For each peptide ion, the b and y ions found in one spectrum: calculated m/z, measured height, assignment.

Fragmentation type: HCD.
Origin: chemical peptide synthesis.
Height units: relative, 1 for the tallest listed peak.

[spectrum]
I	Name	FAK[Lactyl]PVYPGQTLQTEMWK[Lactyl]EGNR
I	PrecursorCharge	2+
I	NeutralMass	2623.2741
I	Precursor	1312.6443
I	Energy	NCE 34
#mass/charge,relative abundance,ion
175.119,0.152,y1
219.113,0.042,b2
289.162,0.028,y2
346.183,0.224,y3
419.229,0.877,b3
475.226,0.124,y4
516.282,0.095,b4
615.350,0.067,b5
675.342,0.214,y5
778.413,0.088,b6
861.421,0.185,y6
923.941,0.205,y15 2+
992.462,0.239,y7
1005.473,0.130,y16 2+
1121.504,0.187,y8
1222.552,0.237,y9
1350.611,0.239,y10
1463.695,0.123,y11
1564.742,0.233,y12
1749.823,0.122,y14
1846.875,1.000,y15

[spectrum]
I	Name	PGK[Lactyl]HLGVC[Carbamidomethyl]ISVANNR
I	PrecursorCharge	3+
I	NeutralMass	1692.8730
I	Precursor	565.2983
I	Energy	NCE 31
#mass/charge,relative abundance,ion
155.081,0.135,b2
175.119,1.000,y1
289.162,0.339,y2
331.685,0.041,b6 2+
381.219,0.300,b7 2+
474.242,0.644,y4
492.257,0.123,b4
516.766,0.007,y9 2+
545.277,0.030,y10 2+
561.292,0.086,b10 2+
573.310,0.242,y5
601.819,0.242,y11 2+
605.341,0.024,b5
660.342,0.879,y6
662.362,0.316,b6
670.349,0.042,y12 2+
761.430,0.214,b7
773.426,0.354,y7
798.917,0.087,y14 2+
933.457,0.039,y8
1089.547,0.015,y10

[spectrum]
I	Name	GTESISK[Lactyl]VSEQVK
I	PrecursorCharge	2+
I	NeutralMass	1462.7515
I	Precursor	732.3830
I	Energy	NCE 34
#mass/charge,relative abundance,ion
147.113,0.285,y1
159.076,0.188,b2
246.181,0.123,y2
288.119,0.066,b3
374.240,0.113,y3
375.151,0.106,b4
503.282,0.124,y4
590.314,0.526,y5
689.383,0.417,y6
889.499,0.248,y7
976.531,1.000,y8
1089.615,0.218,y9
1176.647,0.294,y10
1305.690,0.065,y11

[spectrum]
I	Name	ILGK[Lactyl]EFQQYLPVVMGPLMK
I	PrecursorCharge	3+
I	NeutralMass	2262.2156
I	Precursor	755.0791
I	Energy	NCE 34
#mass/charge,relative abundance,ion
147.113,0.131,y1
227.175,0.105,b2
278.153,0.084,y2
444.745,0.133,b7 2+
484.313,0.089,b4
486.274,0.078,y9 2+
488.290,0.221,y4
545.312,0.324,y5
613.356,0.149,b5
676.352,0.290,y6
760.424,0.117,b6
775.420,0.271,y7
888.474,0.139,b15 2+
888.483,0.139,b7
971.542,1.000,y9
1016.541,0.249,b8
1179.604,0.135,b9

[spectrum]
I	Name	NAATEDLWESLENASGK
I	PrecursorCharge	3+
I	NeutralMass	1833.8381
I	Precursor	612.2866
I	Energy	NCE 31
#mass/charge,relative abundance,ion
147.113,0.606,y1
186.087,0.778,b2
204.134,0.485,y2
257.124,0.548,b3
291.166,0.549,y3
358.172,0.194,b4
362.203,0.505,y4
403.206,0.048,y8 2+
476.246,0.691,y5
487.215,0.123,b5
602.242,0.173,b6
605.289,1.000,y6
617.309,0.332,y11 2+
715.326,0.204,b7
718.373,0.280,y7
805.405,0.975,y8
860.905,0.053,y16 2+
901.405,0.246,b8
934.448,0.705,y9
1120.527,0.211,y10

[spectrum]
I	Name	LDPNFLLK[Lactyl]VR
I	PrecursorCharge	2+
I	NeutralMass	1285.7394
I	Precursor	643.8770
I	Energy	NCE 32
#mass/charge,relative abundance,ion
175.119,0.568,y1
229.118,0.249,b2
274.187,0.152,y2
440.214,0.048,b4
474.303,0.215,y3
529.821,0.558,y8 2+
587.282,0.206,b5
587.388,0.770,y4
700.366,0.073,b6
700.472,0.801,y5
847.540,1.000,y6
961.583,0.161,y7
1058.636,0.274,y8
1173.663,0.065,y9

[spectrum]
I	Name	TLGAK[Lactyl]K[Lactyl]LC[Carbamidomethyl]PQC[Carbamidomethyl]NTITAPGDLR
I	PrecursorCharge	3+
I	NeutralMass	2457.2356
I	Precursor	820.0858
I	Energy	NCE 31
#mass/charge,relative abundance,ion
175.119,1.000,y1
202.119,0.017,y3 2+
215.139,0.222,b2
272.160,0.349,b3
279.156,0.282,y5 2+
288.203,0.561,y2
428.761,0.010,b7 2+
529.285,0.111,y10 2+
543.314,0.085,b5
557.304,0.337,y5
628.341,0.256,y6
701.347,0.048,b11 2+
729.389,0.677,y7
743.430,0.030,b6
842.473,0.288,y8
856.514,0.097,b7
858.414,0.081,y15 2+
943.521,0.154,y9
951.477,0.019,b16 2+
958.472,0.013,y16 2+
1057.564,0.010,y10
1058.530,0.087,y17 2+
1122.559,0.072,y19 2+
1602.736,0.057,y14

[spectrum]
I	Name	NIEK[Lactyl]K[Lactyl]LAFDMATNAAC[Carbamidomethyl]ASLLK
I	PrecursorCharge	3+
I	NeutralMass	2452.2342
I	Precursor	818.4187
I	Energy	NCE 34
#mass/charge,relative abundance,ion
147.113,0.515,y1
187.144,0.048,y3 2+
228.134,0.658,b2
260.197,0.427,y2
357.177,0.440,b3
373.281,0.204,y3
379.208,0.222,b5 2+
435.750,0.128,b6 2+
460.313,0.468,y4
471.269,0.233,b7 2+
531.350,0.369,y5
544.803,0.084,b8 2+
557.293,0.574,b4
602.316,0.093,b9 2+
757.409,1.000,b5
870.493,0.729,b6
941.530,0.744,b7
1088.599,0.216,b8
1203.626,0.366,b9
1334.666,0.078,b10

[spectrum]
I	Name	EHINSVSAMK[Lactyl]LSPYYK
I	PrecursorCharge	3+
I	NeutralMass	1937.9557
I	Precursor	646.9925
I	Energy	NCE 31
#mass/charge,relative abundance,ion
147.113,0.837,y1
267.109,0.174,b2
285.650,0.007,y4 2+
310.176,0.390,y2
380.193,0.165,b3
384.188,0.111,b7 2+
385.708,0.028,y6 2+
473.239,0.197,y3
485.766,0.069,y7 2+
494.236,0.157,b4
551.286,0.084,y8 2+
570.292,0.735,y4
581.268,0.204,b5
585.285,0.052,b10 2+
586.805,0.024,y9 2+
630.321,0.300,y10 2+
641.827,0.025,b11 2+
657.324,1.000,y5
680.336,0.172,b6
723.371,0.045,y12 2+
733.869,0.015,b13 2+
767.368,0.030,b7
770.408,0.616,y6
780.392,0.062,y13 2+
838.405,0.203,b8
969.446,0.231,b9
970.524,0.224,y7
1101.565,0.098,y8
1169.562,0.085,b10
1172.602,0.014,y9
1259.634,0.029,y10
1369.678,0.007,b12